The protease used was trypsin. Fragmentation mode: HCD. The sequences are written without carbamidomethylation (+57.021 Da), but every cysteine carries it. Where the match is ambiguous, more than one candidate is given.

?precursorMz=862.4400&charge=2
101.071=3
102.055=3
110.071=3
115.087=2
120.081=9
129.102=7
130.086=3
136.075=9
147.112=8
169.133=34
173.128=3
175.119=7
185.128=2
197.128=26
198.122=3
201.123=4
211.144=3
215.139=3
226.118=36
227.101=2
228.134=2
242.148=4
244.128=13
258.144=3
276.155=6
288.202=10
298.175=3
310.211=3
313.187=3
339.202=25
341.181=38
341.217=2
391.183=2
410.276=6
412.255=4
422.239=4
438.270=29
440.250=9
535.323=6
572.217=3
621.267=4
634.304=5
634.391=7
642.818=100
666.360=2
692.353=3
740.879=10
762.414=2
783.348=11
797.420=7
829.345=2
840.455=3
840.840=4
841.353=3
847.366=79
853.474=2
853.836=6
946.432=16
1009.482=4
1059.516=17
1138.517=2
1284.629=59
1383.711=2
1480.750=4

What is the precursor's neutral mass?
Multiplying (m/z − 1.00728) by 2 gives a neutral mass of 1722.865 Da.

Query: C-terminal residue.
That is lysine (K).

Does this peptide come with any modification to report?
Yes. Mods: carbamylation on the N-terminus.

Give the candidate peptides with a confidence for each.
[Carbamyl]-SLPVPQLVPETEDEK (prob. 99%)

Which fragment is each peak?
101.071 → Imm-Q
102.055 → Imm-E
129.102 → y1-H2O
130.086 → y1-NH3
147.112 → y1
169.133 → PV-CO internal
197.128 → PV internal
211.144 → LP internal
226.118 → b2-H2O
227.101 → PE internal
242.148 → QL internal
244.128 → b2
258.144 → y2-H2O
276.155 → y2
310.211 → LPV internal
313.187 → a3
339.202 → PQL internal
341.181 → b3
341.217 → QLV internal
391.183 → y3
412.255 → a4
422.239 → b4-H2O
438.270 → VPQL internal
440.250 → b4
535.323 → PVPQL internal
572.217 → PETED internal
621.267 → y5
634.304 → y11-NH3++
634.391 → PVPQLV internal
642.818 → y11++
692.353 → y12++
740.879 → y13++
797.420 → y14++
847.366 → y7
946.432 → y8
1059.516 → y9
1284.629 → y11
1480.750 → y13

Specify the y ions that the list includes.
y1, y2, y3, y5, y7, y8, y9, y11, y12, y13 and y14.

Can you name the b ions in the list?
b2, b3 and b4.

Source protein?
Cytosolic acyl coenzyme A thioester hydrolase (ACOT7, O00154), residues 341 to 355.